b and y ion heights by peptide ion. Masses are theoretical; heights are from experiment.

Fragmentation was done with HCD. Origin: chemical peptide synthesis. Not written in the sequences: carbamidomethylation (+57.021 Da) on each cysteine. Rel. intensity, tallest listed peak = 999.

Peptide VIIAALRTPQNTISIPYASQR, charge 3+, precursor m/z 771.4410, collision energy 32
picco 175.119: 90 <y1>
picco 213.160: 450 <b2>
picco 326.244: 140 <b3>
picco 361.185: 200 <y6^2>
picco 397.281: 60 <b4>
picco 461.247: 40 <y4>
picco 468.318: 110 <b5>
picco 624.310: 90 <y5>
picco 639.880: 50 <b12^2>
picco 721.363: 999 <y6>
picco 737.503: 70 <b7>
picco 834.447: 100 <y7>
picco 838.551: 90 <b8>
picco 866.460: 120 <y15^2>
picco 921.479: 500 <y8>
picco 923.003: 150 <y16^2>
picco 958.521: 330 <y17^2>
picco 994.040: 470 <y18^2>
picco 1034.563: 130 <y9>
picco 1050.582: 609 <y19^2>
picco 1063.662: 80 <b10>
picco 1135.611: 50 <y10>
picco 1249.654: 80 <y11>
picco 1278.753: 50 <b12>

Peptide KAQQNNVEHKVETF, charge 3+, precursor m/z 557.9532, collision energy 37
picco 110.071: 320 <immonium H>
picco 166.086: 999 <y1>
picco 200.139: 130 <b2>
picco 267.134: 390 <y2>
picco 285.653: 40 <b5^2>
picco 328.198: 150 <b3>
picco 342.675: 200 <b6^2>
picco 380.703: 60 <y6^2>
picco 392.209: 50 <b7^2>
picco 456.257: 110 <b4>
picco 525.260: 130 <b9^2>
picco 570.299: 170 <b5>
picco 589.307: 330 <b10^2>
picco 608.801: 40 <y10^2>
picco 623.340: 240 <y5>
picco 638.841: 170 <b11^2>
picco 672.831: 30 <y11^2>
picco 684.342: 380 <b6>
picco 703.363: 140 <b12^2>
picco 753.887: 50 <b13^2>
picco 760.399: 220 <y6>
picco 772.379: 30 <y13^2>
picco 783.411: 110 <b7>
picco 889.441: 90 <y7>
picco 912.453: 140 <b8>
picco 988.510: 40 <y8>
picco 1049.512: 130 <b9>

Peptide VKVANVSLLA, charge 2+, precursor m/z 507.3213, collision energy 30
picco 203.139: 789 <y2>
picco 228.171: 80 <b2>
picco 316.223: 30 <y3>
picco 327.239: 60 <b3>
picco 349.713: 110 <b7^2>
picco 398.276: 30 <b4>
picco 403.255: 50 <y4>
picco 406.255: 40 <b8^2>
picco 512.319: 90 <b5>
picco 611.388: 240 <b6>
picco 698.420: 280 <b7>
picco 786.472: 40 <y8>
picco 811.504: 999 <b8>
picco 914.567: 30 <y9>
picco 924.588: 90 <b9>